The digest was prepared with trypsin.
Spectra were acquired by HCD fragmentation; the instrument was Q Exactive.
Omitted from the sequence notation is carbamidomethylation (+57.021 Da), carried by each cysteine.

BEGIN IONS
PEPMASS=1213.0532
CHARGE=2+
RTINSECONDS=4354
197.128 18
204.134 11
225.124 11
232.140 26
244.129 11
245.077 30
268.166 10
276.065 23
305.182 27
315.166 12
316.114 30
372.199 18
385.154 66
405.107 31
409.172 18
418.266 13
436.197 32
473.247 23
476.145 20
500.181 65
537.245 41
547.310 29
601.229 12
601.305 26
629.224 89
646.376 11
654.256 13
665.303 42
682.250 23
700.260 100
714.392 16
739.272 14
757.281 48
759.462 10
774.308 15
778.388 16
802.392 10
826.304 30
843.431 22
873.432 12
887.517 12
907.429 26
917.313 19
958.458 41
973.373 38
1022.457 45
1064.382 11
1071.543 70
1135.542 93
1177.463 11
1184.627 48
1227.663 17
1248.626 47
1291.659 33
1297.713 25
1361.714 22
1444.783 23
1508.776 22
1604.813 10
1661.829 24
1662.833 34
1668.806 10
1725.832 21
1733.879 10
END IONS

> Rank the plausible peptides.
(pyro)-QLCDEAGCFLILDEIQTGM(ox)GR
Probability: 0.99

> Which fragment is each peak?
  197.13 a2+
  225.12 b2+
  232.14 y2+
  245.08 int. DE
  276.07 int. CD
  316.11 int. DEA
  372.20 y4-CH4SO+
  385.15 b3+
  405.11 int. CDE
  436.20 y4+
  473.25 y5-CH4SO+
  476.15 int. CDEA
  500.18 b4+
  537.25 y5+
  601.23 a5+
  601.31 y6-CH4SO+
  629.22 b5+
  665.30 y6+
  682.25 b6-H2O+
  700.26 b6+
  714.39 y7-CH4SO+
  739.27 b7-H2O+
  757.28 b7+
  778.39 y7+
  843.43 y8-CH4SO+
  907.43 y8+
  917.31 b8+
  958.46 y9-CH4SO+
  1022.46 y9+
  1064.38 b9+
  1071.54 y10-CH4SO+
  1135.54 y10+
  1177.46 b10+
  1184.63 y11-CH4SO+
  1248.63 y11+
  1297.71 y12-CH4SO+
  1361.71 y12+
  1444.78 y13-CH4SO+
  1508.78 y13+
  1604.81 y14-CH4SO+
  1661.83 y15-CH4SO+
  1662.83 y15-CH4SO+ M+1
  1668.81 y14+
  1725.83 y15+

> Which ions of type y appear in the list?
y2, y4, y5, y6, y7, y8, y9, y10, y11, y12, y13, y14 and y15.